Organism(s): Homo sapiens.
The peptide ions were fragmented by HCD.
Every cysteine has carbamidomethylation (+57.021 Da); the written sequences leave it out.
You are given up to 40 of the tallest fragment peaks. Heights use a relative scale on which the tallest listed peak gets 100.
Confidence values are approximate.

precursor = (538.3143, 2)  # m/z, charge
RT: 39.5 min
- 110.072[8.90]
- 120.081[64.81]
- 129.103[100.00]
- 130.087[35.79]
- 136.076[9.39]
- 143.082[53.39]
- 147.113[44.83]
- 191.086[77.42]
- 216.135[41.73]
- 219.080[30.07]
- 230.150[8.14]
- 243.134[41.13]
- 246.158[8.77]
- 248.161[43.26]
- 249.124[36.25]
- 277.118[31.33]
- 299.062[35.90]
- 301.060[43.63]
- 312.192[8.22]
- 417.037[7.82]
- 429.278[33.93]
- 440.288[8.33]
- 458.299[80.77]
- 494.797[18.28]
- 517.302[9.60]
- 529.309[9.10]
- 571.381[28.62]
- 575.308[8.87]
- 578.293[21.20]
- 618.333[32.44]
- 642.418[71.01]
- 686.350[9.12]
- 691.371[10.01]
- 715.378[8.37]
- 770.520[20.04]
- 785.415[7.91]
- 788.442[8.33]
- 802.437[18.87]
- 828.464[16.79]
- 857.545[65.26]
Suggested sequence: SMSKALPLTK (confidence 99%)
Calculated mass: 1074.6107 Da | Precursor error: +3.1 ppm | Bonds covered: 9 of 9 | Taxon: Homo sapiens | Residues whose order the peaks leave open: none
Fragment assignments:
y1-H2O+ 129.103
y1-NH3+ 130.087
y1+ 147.113
a2+ 191.086
internal SK 216.135
b2+ 219.080
y2-H2O+ 230.150
y2+ 248.161
internal PLT 312.192
y8++ 429.278
y4-H2O+ 440.288
y4+ 458.299
y9++ 494.797
precursor-H2O++ 529.309
y5+ 571.381
b6+ 618.333
y6+ 642.418
b7+ 715.378
y7+ 770.520
b8+ 828.464
y8+ 857.545